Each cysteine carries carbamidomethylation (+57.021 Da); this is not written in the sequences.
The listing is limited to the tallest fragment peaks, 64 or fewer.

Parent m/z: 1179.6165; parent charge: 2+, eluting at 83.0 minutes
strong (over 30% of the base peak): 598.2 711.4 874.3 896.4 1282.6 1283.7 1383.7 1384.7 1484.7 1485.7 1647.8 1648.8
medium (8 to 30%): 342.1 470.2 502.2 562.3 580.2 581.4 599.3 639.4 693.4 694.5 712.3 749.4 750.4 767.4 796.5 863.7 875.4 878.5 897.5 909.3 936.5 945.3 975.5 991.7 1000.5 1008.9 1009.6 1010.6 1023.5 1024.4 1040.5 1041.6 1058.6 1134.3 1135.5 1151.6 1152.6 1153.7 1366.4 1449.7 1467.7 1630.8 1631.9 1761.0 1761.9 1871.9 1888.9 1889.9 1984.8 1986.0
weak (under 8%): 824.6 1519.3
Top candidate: (+27.99)-TLVQQLYTTLCIEQHQLNK
Conf.: about even, 50%
Alternatives: T(+27.99)LVQQLYTTLCIEQHQLNK - less likely, 35%
Identified fragments (best match):
* 502.2 = y4
* 639.4 = y5
* 767.4 = y6
* 896.4 = y7
* 1009.6 = y8
* 1282.6 = y10
* 1383.7 = y11
* 1484.7 = y12
* 1647.8 = y13
* 824.6 = y13^2
* 1761.0 = y14
* 1888.9 = y15
* 945.3 = y15^2
* 1008.9 = y16^2
* 342.1 = b3
* 470.2 = b4
* 598.2 = b5
* 711.4 = b6
* 874.3 = b7
* 975.5 = b8
* 1984.8 = b16
* 749.4 = y6-18
* 750.4 = y6-17
* 878.5 = y7-18
* 1151.6 = y9-18
* 1152.6 = y9-17
* 1467.7 = y12-17
* 1630.8 = y13-17
* 1871.9 = y15-17
* 580.2 = b5-18
* 693.4 = b6-18
* 1058.6 = b9-18 or y17^2
* 599.3 = b5 iso1
* 712.3 = b6 iso1
* 875.4 = b7 iso1
* 897.5 = y7 iso1
* 1010.6 = y8 iso1
* 1153.7 = y9-17 iso1
* 1283.7 = y10 iso1
* 1384.7 = y11 iso1
* 1485.7 = y12 iso1
* 1631.9 = y13-17 iso1
* 1648.8 = y13 iso1
* 1761.9 = y14 iso1
* 1889.9 = y15 iso1
* 1986.0 = b16 iso1

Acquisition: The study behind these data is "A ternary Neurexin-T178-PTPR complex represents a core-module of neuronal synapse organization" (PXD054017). Species listed for the study: Mus musculus and Rattus norvegicus. Proteolytic enzyme: trypsin. Fragmentation mode: CID. MS2 resolution: low (0.5 m/z tolerance).